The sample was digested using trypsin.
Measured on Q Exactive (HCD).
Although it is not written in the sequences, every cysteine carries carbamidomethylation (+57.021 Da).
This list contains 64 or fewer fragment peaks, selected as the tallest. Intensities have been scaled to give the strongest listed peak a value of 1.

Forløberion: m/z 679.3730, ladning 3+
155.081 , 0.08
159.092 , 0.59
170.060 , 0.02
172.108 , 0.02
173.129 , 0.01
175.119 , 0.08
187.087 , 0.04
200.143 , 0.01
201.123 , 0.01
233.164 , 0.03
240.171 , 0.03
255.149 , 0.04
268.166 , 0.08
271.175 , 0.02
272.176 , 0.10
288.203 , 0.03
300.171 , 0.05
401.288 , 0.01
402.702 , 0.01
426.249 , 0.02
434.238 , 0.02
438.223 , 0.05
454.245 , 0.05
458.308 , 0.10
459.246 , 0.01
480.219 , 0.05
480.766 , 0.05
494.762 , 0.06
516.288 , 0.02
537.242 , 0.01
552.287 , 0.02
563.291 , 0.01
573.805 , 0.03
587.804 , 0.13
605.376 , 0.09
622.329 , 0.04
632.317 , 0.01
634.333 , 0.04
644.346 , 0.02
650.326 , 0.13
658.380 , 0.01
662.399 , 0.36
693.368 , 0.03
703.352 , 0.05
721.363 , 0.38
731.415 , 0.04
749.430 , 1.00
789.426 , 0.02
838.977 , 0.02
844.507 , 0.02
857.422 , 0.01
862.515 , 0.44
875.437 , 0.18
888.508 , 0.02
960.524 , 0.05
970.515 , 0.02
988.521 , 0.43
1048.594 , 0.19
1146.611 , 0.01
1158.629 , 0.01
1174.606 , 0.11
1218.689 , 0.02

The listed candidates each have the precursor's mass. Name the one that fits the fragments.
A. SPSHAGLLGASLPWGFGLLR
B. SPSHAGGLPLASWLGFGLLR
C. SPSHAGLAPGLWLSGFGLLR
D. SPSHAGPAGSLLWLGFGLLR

C, namely SPSHAGLAPGLWLSGFGLLR.

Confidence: high
Peaks accounted for:
m/z 749.430: y7
m/z 159.092: imm W
m/z 862.515: y8
m/z 988.521: b11
m/z 721.363: b8
m/z 662.399: y6
m/z 1048.594: y9
m/z 875.437: b10
m/z 650.326: b7
m/z 587.804: b12(2+)
m/z 1174.606: b12
m/z 458.308: y4
m/z 272.176: internal LW-28
m/z 605.376: y5
m/z 175.119: y1
m/z 268.166: internal PGL
m/z 155.081: internal PG
m/z 494.762: b11(2+)
m/z 438.223: b10(2+)
m/z 703.352: b8-18
m/z 480.219: b5
m/z 300.171: internal LW
m/z 454.245: internal PGLW
m/z 960.524: a11
m/z 731.415: y7-18
m/z 622.329: a7
m/z 693.368: a8
m/z 288.203: y2
m/z 516.288: y9-17(2+)
m/z 644.346: b13(2+)
m/z 271.175: y2-17
m/z 844.507: y8-18
m/z 970.515: b11-18
m/z 1218.689: y11
m/z 201.123: internal LS
m/z 537.242: b6
m/z 173.129: internal LS-28
m/z 401.288: y3
m/z 857.422: b10-18
m/z 632.317: b7-18
m/z 563.291: internal PSHAGL
m/z 658.380: y12(2+)
m/z 1146.611: a12